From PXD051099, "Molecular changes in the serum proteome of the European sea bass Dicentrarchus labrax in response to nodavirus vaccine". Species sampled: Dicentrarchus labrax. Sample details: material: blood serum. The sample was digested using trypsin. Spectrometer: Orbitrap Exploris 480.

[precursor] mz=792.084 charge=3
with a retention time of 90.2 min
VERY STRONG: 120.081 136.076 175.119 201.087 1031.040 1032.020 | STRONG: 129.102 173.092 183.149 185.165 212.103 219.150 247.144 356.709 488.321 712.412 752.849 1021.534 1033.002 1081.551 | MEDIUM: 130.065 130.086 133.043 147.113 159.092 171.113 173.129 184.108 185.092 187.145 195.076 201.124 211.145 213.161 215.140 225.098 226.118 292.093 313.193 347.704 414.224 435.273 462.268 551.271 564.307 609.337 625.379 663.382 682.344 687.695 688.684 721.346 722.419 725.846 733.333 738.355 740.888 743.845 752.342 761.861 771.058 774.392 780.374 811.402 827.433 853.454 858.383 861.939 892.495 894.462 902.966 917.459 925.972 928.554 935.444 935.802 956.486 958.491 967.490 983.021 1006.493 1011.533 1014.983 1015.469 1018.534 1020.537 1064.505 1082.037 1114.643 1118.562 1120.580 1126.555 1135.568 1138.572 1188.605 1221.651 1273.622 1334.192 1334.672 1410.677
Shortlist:
#1 AELPLQNQPLLDQTQVEFIR with a sodium ion in place of a proton (+21.982 Da) (unlocalised)	probable
From protein: Cholesteryl ester transfer protein (cetp, A0A8P4K1R6); Species: Dicentrarchus labrax
Identified fragments: 120.08: imm. F, 173.09: a2+, 175.12: y1+, 201.09: b2+, 435.27: y3+, 564.31: y4+, 663.38: y5+, 687.70: y17+++, 740.89: y12++, 861.94: y14++, 892.50: y7+, 894.46: b8+, 917.46: y15-NH3++, 925.97: y15++, 1020.54: y8+, 1031.04: y17++